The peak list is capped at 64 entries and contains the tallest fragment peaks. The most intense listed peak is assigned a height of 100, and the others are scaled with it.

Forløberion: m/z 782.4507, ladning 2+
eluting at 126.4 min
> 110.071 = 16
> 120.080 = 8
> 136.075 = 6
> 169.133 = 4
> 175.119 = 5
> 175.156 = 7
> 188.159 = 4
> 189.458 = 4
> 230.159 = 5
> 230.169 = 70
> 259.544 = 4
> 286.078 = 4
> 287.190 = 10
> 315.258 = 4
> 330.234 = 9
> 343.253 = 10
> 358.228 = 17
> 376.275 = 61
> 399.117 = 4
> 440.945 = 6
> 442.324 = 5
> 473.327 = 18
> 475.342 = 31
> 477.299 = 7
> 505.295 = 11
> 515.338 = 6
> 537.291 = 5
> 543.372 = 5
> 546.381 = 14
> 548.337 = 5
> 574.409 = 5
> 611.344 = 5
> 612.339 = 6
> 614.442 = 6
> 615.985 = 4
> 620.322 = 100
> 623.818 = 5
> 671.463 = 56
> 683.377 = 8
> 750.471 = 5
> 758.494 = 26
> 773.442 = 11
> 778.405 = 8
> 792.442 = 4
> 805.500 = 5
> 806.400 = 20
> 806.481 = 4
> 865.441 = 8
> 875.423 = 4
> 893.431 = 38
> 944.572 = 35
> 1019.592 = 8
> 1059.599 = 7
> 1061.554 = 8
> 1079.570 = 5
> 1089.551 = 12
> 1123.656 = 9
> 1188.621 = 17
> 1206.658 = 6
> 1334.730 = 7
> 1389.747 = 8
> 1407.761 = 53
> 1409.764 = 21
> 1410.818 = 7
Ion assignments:
376.275 → y1 +K(+229.16)
475.342 → y2 +V
574.409 → y3 +V
671.463 → y4 +P
758.494 → y5 +S
944.572 → y6 +W
1059.599 → y7 +D
1206.658 → y8 +F
287.190 → b1 +(+229.16)-G
358.228 → b2 +A
505.295 → b3 +F
620.322 → b4 +D
806.400 → b5 +W
893.431 → b6 +S
1089.551 → b8 +PV
1188.621 → b9 +V
875.423 → b6-H2O
330.234 → a2
477.299 → a3
778.405 → a5
865.441 → a6
1061.554 → a8
773.442 → p-H2O++
120.080 → imm. F
230.169 → whole tag
Proposed peptides:
1) (+229.16)-GAFDWSPVVK(+229.16) (confidence 99%)
PTMs: a TMT 6/10/11-plex tag on the N-terminus and a TMT 6/10/11-plex tag on K10
Molecular formula: C69[13C]8H116N14[15N]2O18
Theoretical neutral mass: 1562.8863 Da
Explained intensity: 65%
Bond coverage: 9 of 9
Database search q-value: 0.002
Residues whose order the peaks leave open: none

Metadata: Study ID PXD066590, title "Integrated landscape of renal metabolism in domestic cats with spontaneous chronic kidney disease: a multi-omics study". Derived from Felis catus. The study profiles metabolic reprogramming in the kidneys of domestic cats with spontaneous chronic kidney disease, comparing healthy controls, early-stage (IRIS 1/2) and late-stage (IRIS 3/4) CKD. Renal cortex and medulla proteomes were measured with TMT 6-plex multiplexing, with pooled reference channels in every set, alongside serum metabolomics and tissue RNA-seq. Cleaved with trypsin. Acquisition was done on Orbitrap Fusion Lumos.